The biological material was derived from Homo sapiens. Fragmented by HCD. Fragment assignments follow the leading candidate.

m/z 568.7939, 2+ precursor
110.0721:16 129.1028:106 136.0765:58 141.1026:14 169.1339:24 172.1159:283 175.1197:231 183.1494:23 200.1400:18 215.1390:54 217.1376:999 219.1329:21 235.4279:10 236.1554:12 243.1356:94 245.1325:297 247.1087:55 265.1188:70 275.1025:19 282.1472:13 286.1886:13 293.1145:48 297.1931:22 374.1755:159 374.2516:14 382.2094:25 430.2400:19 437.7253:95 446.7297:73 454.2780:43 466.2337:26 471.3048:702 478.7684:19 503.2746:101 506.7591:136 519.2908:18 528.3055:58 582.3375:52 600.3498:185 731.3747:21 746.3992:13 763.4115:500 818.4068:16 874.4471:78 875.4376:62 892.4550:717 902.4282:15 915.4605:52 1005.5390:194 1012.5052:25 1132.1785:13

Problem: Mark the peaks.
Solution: 175.1197 (y(1)); 374.2516 (y(3)); 471.3048 (y(4)); 236.1554 (y(4)^2); 600.3498 (y(5)); 763.4115 (y(6)); 382.2094 (y(6)^2); 892.4550 (y(7)); 446.7297 (y(7)^2); 1005.5390 (y(8)); 503.2746 (y(8)^2); 245.1325 (b(2)); 374.1755 (b(3)); 286.1886 (y(2)-17); 454.2780 (y(4)-17); 582.3375 (y(5)-18); 874.4471 (y(7)-18); 437.7253 (y(7)-18^2); 217.1376 (a(2)); 200.1400 (int(AK)); 215.1390 (int(LE-28)); 243.1356 (int(LE)); 265.1188 (int(EY-28)); 275.1025 (int(EY-18)); 293.1145 (int(EY)); 297.1931 (int(PAK)); 136.0765 (immonium Y)

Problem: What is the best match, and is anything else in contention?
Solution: {"MLEYEPAKR": "very high"}

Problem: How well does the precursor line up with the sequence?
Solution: Theoretical m/z = 568.7921, thus error = +3.2 ppm.

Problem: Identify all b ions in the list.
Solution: b2 and b3.

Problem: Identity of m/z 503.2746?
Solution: The ion y(8)^2 gives the peak at m/z 503.2746; it corresponds to the last 8 residues (LEYEPAKR), charge 2+.